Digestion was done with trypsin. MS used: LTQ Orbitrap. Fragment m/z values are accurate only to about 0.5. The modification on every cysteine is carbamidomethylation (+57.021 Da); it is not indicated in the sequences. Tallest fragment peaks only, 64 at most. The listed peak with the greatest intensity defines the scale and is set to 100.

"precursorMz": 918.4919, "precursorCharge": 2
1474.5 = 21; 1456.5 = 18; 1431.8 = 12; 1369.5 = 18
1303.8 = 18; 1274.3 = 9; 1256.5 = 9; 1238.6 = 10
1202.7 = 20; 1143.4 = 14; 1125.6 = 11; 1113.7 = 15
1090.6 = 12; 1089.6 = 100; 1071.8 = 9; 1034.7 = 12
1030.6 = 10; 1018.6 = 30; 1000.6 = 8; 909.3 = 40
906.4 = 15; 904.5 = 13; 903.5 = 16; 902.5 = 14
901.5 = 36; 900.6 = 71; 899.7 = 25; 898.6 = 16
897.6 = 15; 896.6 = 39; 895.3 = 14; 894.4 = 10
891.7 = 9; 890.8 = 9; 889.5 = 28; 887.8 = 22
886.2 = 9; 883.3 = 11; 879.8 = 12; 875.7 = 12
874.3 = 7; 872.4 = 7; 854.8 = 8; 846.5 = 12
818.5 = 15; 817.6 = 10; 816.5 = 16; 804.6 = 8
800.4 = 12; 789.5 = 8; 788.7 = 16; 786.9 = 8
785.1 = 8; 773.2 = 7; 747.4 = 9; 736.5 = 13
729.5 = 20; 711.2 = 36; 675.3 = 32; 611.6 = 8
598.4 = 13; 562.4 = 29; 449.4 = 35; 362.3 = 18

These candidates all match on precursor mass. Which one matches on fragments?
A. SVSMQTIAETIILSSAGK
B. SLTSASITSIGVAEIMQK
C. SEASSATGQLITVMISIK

Option A. b and y ion matches: 15 for A, 3 for B and 3 for C.

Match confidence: 99%
Assignments: 362.3 y4; 449.4 y5; 562.4 y6; 675.3 y7; 729.5 b7-18; 747.4 b7; 773.2 y15-18^2; 788.7 y8; 800.4 b8-18; 818.5 b8; 872.4 y9-17; 889.5 y9; 909.3 parent-18^2; 1000.6 y10-18; 1018.6 y10; 1030.6 b10-18; 1089.6 y11; 1090.6 y11 isotope; 1202.7 y12; 1303.8 y13; 1431.8 y14